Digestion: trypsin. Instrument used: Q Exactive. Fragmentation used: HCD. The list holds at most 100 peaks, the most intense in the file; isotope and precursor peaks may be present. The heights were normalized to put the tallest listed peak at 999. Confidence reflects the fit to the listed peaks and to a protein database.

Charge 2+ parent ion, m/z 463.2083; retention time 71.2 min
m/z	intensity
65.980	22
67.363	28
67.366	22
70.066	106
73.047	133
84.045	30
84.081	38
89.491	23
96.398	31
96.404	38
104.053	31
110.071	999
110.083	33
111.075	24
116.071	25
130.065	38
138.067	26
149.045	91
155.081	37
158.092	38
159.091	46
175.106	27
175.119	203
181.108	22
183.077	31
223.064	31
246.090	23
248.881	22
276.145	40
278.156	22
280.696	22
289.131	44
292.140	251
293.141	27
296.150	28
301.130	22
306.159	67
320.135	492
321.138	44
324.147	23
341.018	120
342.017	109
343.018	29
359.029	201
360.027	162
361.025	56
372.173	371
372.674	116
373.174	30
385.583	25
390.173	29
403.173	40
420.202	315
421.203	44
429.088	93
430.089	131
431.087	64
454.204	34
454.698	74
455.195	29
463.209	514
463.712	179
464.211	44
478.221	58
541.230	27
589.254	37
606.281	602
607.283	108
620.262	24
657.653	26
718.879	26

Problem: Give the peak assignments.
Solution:
m/z 175.119: y1 +R
m/z 306.159: y2 +M
m/z 420.202: y3 +N
m/z 606.281: y4 +W
m/z 372.173: y5²⁺ +H
m/z 183.077: b2 +(pyro)-QA
m/z 320.135: b3 +H
m/z 620.262: b5 +WN
m/z 158.092: y1-NH3
m/z 289.131: y2-NH3
m/z 403.173: y3-NH3
m/z 589.254: y4-NH3
m/z 84.045: a1
m/z 155.081: a2
m/z 292.140: a3
m/z 454.204: parent-H2O²⁺
m/z 454.698: parent-NH3²⁺
m/z 463.209: parent²⁺
m/z 246.090: internal NM
m/z 296.150: internal HW-CO
m/z 301.130: internal WN
m/z 324.147: internal HW
m/z 104.053: immonium M
m/z 110.071: immonium H
m/z 159.091: immonium W
m/z 111.075: immonium H iso1
m/z 293.141: a3 iso1
m/z 321.138: b3 iso1
m/z 372.674: y5²⁺ iso1
m/z 373.174: y5²⁺ iso2
m/z 421.203: y3 iso1
m/z 455.195: parent-NH3²⁺ iso1
m/z 463.712: parent²⁺ iso1
m/z 464.211: parent²⁺ iso2
m/z 607.283: y4 iso1

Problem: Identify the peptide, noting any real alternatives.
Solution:
1) (pyro)-QAHWNMR [99%]

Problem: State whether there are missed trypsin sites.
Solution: Count: 0.

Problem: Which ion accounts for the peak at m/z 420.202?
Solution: The ion y3 gives the peak at m/z 420.202; it corresponds to the last 3 residues (NMR), charge 1+.

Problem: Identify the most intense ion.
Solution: The peak at m/z 110.071 is the ion immonium H, which here means the immonium ion of histidine.

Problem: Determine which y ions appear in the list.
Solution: y1, y2, y3, y4 and y5.